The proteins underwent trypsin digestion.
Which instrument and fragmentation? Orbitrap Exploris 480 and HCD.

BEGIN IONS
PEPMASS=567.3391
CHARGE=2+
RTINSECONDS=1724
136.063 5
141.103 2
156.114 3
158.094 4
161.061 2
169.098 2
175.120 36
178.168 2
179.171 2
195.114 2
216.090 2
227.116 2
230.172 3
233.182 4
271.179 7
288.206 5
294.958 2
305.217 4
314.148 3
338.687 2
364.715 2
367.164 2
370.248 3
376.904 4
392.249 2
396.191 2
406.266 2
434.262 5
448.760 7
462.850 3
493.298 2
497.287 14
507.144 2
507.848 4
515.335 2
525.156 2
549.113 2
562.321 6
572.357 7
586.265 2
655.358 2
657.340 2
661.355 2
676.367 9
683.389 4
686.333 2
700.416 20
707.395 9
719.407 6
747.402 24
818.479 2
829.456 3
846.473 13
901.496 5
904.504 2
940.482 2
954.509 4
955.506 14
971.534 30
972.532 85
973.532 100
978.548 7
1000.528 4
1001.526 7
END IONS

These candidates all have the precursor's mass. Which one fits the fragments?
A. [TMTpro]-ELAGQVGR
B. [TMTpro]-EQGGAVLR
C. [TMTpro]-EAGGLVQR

Which one? B, [TMTpro]-EQGGAVLR.

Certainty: near certain, 99%
Fragment matches:
y1-NH3: 158.09
y1: 175.12
y2-NH3: 271.18
y2: 288.21
intact tag: 305.22
internal-QGGA: 314.15
y3-NH3: 370.25
a1: 406.27
b1: 434.26
y5: 515.34
b2: 562.32
y6: 572.36
b4: 676.37
y7-NH3: 683.39
y7: 700.42
a5: 719.41
b5: 747.40
a6: 818.48
b6: 846.47